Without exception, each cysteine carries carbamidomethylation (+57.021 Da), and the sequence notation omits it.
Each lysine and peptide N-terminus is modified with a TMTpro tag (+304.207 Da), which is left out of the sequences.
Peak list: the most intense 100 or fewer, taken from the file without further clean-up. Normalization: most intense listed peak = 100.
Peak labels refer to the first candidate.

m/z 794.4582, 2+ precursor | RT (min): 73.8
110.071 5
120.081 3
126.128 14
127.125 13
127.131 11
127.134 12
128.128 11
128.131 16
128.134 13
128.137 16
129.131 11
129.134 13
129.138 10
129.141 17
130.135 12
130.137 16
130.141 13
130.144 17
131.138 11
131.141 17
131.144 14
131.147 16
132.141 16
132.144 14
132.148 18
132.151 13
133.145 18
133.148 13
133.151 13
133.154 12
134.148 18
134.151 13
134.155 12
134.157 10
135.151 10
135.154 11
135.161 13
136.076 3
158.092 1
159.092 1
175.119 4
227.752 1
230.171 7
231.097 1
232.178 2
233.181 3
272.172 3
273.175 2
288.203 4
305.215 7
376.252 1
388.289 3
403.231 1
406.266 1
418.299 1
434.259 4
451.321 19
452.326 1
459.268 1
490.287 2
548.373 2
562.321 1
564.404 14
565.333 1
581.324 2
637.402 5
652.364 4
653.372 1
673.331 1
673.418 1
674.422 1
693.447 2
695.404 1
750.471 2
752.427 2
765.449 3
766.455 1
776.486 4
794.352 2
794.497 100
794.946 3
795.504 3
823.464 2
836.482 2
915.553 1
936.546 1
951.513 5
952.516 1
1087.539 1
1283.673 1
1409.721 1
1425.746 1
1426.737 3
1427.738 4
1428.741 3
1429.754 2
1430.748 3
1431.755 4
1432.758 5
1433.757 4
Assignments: 451.321 y1 +K, 637.402 y2 +W, 752.427 y3 +D, 823.464 y4 +A, 936.546 y5 +L, 434.259 b1 +E, 581.324 b2 +F, 652.364 b3 +A, 765.449 b4 +L, 836.482 b5 +A, 951.513 b6 +D, 403.231 y4-H2O 2+, 406.266 a1, 120.081 F immonium, 159.092 W immonium, 305.215 whole tag, 126.128 reporter ion, 127.125 reporter ion, 127.131 reporter ion, 127.134 reporter ion, 128.128 reporter ion, 128.131 reporter ion, 128.134 reporter ion, 128.137 reporter ion, 129.131 reporter ion, 129.134 reporter ion, 129.138 reporter ion, 129.141 reporter ion, 130.135 reporter ion, 130.137 reporter ion, 130.141 reporter ion, 130.144 reporter ion, 131.138 reporter ion, 131.141 reporter ion, 131.144 reporter ion, 131.147 reporter ion, 132.141 reporter ion, 132.144 reporter ion, 132.148 reporter ion, 132.151 reporter ion, 133.145 reporter ion, 133.148 reporter ion, 133.151 reporter ion, 133.154 reporter ion, 134.148 reporter ion, 134.151 reporter ion, 134.155 reporter ion, 134.157 reporter ion, 135.151 reporter ion, 135.154 reporter ion, 135.161 reporter ion, 452.326 y1 13C, 653.372 b3 13C, 766.455 b4 13C, 952.516 b6 13C
Interpretation: EFALADWK
P(correct): 99%
PTMs: only the fixed ones
Theoretical neutral mass: 1586.8954 Da
Error: +4.1 ppm
Intensity explained: 72%
Bond coverage: 7 of 7
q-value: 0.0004
Taxon: Homo sapiens
Observed mass: 1586.902 Da
Residues the ladder does not order: none

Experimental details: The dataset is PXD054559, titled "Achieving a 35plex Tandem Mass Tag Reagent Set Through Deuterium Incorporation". In terms of species, the sample is from Homo sapiens. Experimental condition: material: cells. The proteins were cleaved with trypsin. Frag. method: HCD.